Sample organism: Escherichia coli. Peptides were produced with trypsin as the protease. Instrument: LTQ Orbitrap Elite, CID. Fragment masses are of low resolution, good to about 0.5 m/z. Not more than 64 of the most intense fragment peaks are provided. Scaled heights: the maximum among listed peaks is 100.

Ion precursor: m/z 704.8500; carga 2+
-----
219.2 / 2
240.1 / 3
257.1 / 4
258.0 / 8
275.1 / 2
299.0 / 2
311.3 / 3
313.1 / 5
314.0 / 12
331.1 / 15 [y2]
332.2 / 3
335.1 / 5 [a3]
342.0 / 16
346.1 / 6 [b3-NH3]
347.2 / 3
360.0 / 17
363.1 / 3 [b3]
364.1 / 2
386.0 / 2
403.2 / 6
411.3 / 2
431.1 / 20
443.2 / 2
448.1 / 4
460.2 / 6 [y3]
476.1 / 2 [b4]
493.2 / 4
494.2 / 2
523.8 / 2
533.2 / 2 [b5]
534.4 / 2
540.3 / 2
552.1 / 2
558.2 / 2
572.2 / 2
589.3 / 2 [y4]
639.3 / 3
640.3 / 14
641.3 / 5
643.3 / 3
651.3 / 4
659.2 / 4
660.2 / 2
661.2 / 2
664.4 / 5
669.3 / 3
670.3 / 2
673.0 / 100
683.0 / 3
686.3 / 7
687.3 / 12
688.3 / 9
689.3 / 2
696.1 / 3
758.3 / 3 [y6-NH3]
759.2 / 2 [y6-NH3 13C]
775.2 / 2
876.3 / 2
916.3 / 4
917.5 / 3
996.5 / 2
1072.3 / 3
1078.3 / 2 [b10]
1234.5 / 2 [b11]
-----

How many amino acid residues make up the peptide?
12 residues.

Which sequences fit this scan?
TM(ox)NLGTVSEERR 99%

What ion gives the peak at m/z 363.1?
The ion observed at m/z 363.1 is b3. It represents the first 3 residues (TMN), charge 1+.

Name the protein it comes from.
Aerobic respiration control protein ArcA (arcA, P0A9Q3), residues 121 to 132.

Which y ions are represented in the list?
y2, y3 and y4.

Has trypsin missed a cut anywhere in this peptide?
The missed-cleavage count is 1, with no cut after R11.